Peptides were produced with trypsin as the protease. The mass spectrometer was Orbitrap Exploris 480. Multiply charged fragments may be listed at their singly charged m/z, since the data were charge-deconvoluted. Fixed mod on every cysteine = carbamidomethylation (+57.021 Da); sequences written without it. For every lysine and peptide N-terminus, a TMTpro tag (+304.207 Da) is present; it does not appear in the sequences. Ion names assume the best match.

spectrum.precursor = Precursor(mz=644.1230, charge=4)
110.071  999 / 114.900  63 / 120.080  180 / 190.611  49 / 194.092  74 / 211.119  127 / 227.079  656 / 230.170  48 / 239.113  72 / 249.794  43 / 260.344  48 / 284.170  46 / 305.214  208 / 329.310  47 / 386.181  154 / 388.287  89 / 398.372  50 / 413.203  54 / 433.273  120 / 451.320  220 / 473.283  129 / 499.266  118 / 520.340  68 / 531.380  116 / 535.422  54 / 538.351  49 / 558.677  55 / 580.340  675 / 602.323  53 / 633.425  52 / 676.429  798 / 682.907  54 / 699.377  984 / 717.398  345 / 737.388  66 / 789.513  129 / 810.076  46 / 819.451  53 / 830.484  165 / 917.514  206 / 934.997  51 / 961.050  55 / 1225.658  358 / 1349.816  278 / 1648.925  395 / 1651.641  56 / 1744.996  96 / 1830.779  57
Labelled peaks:
* 473.28 = y(4)
* 602.32 = y(5)
* 699.38 = y(6)
* 433.27 = b(2)
* 580.34 = b(3)
* 717.40 = b(4)
* 830.48 = b(5)
* 917.51 = b(6)
* 1349.82 = b(7)
* 1648.93 = b(10)
* 1745.00 = b(11)-NH3
* 413.20 = internal-PSDL
* 520.34 = internal-SK
* 633.43 = internal-LSK
* 110.07 = immonium H
* 120.08 = immonium F
* 305.21 = tag ion
What it could be:
* GAFHLSKPSDLIPELQGR, high
Modifications: only the fixed ones; Chemical formula: C104[13C]14H191N27[15N]4O32; Calculated monoisotopic mass: 2572.4623 Da; Precursor mass error: +0.2 ppm; Share of listed intensity explained: 56%; Bond coverage: 10 of 17; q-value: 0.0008; Observed mass: 2572.463 Da; Peptide ends: one end was not made by the enzyme; Order taken from the database: G1-A2, P8-D10, L15-R18